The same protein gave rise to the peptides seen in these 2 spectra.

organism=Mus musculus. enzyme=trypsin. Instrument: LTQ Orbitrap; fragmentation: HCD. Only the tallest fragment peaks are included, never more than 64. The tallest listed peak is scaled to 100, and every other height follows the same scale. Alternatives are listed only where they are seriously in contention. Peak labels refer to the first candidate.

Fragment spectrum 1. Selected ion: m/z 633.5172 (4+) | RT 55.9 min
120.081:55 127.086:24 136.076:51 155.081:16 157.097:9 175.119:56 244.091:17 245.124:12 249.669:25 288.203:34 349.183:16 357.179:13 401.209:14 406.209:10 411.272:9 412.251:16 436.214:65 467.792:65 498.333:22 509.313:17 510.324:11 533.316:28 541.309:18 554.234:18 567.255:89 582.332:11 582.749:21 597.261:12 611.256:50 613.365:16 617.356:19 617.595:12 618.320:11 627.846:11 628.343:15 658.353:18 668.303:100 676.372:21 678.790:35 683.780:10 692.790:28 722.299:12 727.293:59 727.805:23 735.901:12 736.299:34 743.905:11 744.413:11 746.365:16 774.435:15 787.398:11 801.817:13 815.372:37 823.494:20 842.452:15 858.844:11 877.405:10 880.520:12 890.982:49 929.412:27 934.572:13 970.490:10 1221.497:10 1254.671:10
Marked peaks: 175.12 -> y1 | 349.18 -> y3 | 436.21 -> y4 | 567.26 -> y5 | 668.30 -> y6 | 815.37 -> y7 | 929.41 -> y8 | 155.08 -> b2 | 746.37 -> b8 | 877.41 -> b9 | 554.23 -> b11++ | 582.75 -> b12++ | 1221.50 -> b13 | 611.26 -> b13++ | 692.79 -> b14++ | 736.30 -> b15++ | 801.82 -> b16++ | 858.84 -> b17++ | 245.12 -> y2-NH3 | 683.78 -> b14-H2O++ | 727.29 -> b15-H2O++ | 127.09 -> a2 | 120.08 -> imm F | 136.08 -> imm Y
Match: GPPSRGGHMDDGGYSMNFTMSSSR
Assignment confidence: 0.99
Lower-ranked matches: none close

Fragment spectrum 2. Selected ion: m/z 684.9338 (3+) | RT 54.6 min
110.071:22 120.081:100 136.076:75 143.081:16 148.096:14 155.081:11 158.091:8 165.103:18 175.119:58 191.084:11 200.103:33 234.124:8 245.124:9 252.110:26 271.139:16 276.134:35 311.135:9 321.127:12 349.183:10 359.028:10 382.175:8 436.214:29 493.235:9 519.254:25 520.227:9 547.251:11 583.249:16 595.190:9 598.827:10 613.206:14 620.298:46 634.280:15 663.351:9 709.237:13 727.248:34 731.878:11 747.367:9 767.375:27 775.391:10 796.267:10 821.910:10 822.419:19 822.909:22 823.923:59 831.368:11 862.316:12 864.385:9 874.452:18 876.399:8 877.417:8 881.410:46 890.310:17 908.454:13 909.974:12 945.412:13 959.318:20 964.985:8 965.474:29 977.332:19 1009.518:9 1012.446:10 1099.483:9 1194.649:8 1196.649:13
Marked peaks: 175.12 -> y1 | 349.18 -> y3 | 436.21 -> y4 | 583.25 -> y5 | 831.37 -> y7 | 945.41 -> y8 | 252.11 -> b3 | 613.21 -> b6 | 727.25 -> b8 | 890.31 -> b9 | 977.33 -> b10 | 158.09 -> y1-NH3 | 245.12 -> y2-NH3 | 519.25 -> y5-CH4SO | 620.30 -> y6-CH4SO | 881.41 -> y8-CH4SO | 1012.45 -> y9-CH4SO | 1099.48 -> y10-CH4SO | 595.19 -> b6-H2O | 709.24 -> b8-H2O | 959.32 -> b10-H2O | 862.32 -> a9 | 110.07 -> imm H | 120.08 -> imm F | 136.08 -> imm Y
Match: GGHMDDGGYSMNFTM(+15.99)SSSR
Assignment confidence: 0.99
Lower-ranked matches: none close

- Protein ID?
  RNA-binding motif protein, X chromosome (Rbmx, Q9WV02).

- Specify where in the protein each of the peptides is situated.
  GPPSRGGHMDDGGYSMNFTMSSSR (121-144), GGHMDDGGYSMNFTMSSSR (126-144).

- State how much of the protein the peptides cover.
  6% (24 of 391 residues).